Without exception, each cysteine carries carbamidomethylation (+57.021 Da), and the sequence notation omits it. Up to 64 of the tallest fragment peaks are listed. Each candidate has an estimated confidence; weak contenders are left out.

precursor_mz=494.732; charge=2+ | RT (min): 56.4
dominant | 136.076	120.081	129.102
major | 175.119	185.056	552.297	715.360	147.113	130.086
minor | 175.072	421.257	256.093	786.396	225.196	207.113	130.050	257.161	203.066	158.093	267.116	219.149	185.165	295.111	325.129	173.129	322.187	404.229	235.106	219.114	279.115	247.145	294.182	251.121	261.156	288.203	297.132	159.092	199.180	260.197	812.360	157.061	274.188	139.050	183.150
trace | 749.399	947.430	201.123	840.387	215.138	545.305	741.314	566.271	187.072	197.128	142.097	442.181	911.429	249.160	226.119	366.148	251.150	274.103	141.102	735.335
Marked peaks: 175.12 y1, 274.19 y2, 421.26 y3, 552.30 y4, 715.36 y5, 786.40 y6, 203.07 b2, 274.10 b3, 158.09 y1-NH3, 257.16 y2-NH3, 404.23 y3-NH3, 185.06 b2-H2O, 256.09 b3-H2O, 175.07 a2, 207.11 AY-CO internal, 219.15 FV-CO internal, 235.11 AY internal, 247.15 FV internal, 251.12 MF-CO internal, 267.12 YM-CO internal, 279.12 MF internal, 295.11 YM internal, 366.15 AYM internal, 442.18 YMF internal, 120.08 immonium F, 136.08 immonium Y
Sequence: DSAYMFVR
Confidence in the match: firm
Close rivals: none found
PTMs: none; Share of listed intensity explained: 63%; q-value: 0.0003; From protein: Capsular polysaccharide biosynthesis protein (TDE_0714, Q73PT2); Position in protein: 312-319; Observed mass: 987.449 Da; Order taken from the database: D1-S2

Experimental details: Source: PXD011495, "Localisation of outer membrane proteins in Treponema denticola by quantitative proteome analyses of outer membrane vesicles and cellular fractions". The sample was obtained from Treponema denticola ATCC 35405. The sample: strain: ATCC 35405. Digested with trypsin. Mass spectrometer used: Q Exactive.